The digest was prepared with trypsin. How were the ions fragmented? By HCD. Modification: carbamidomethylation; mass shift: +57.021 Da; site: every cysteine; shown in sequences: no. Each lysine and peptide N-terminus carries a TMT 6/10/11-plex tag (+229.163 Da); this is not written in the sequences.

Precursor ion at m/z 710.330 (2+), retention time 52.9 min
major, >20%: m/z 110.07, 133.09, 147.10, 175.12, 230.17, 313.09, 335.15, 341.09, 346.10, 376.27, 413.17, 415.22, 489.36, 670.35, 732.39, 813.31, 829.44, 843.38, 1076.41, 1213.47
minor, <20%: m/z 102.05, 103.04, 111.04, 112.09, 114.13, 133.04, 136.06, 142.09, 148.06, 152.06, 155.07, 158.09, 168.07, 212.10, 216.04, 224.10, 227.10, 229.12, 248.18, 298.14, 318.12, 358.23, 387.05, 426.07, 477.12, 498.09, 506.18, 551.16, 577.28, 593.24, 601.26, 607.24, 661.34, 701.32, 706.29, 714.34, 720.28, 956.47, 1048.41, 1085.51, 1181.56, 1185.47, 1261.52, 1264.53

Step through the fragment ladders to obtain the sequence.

The uncharged mass of the precursor at m/z 710.330 (2+) is 1418.645 Da.

y ladder as read from the C-terminus, with water plus a proton (19.018) as the base:
y1 175.12: +156.10 = R
y2 335.15: +160.03 = C(+57.02)
y4 577.28: +242.13 = possibly E + L/I (order not shown)
Delta mass, final y ion to intact peptide (MH+): 842.37 = residues not identified by this step

The b series goes from the N-terminus, and its starting value is a proton (1.007):
b1 358.23: +357.22 = Q with the terminal +229.16
b2 601.26: +243.03 = Y(+79.97)
b3 714.34: +113.08 = L/I
b4 843.38: +129.04 = E
b5 956.47: +113.09 = L/I
b6 1085.51: +129.04 = E
Last b -> MH+ - H2O (whole peptide): 316.13 = possibly C(+57.02) + R (order not shown)

Matched to QY(+79.97)LELECR, 1418.647 Da calc. The masses do not tell L from I, so that choice is not read from the ladders.

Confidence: 0.99
Fragment ions: 102.05 -> Imm-E, 112.09 -> Imm-R-17, 133.04 -> Imm-C(cam), 158.09 -> y1-17, 175.12 -> y1, 216.04 -> Imm-Y(ph), 230.17 -> cleaved tag, 318.12 -> y2-17, 335.15 -> y2, 358.23 -> b1, 577.28 -> y4, 601.26 -> b2, 661.34 -> prec-98^2+, 701.32 -> prec-18^2+, 714.34 -> b3, 843.38 -> b4, 956.47 -> b5, 1085.51 -> b6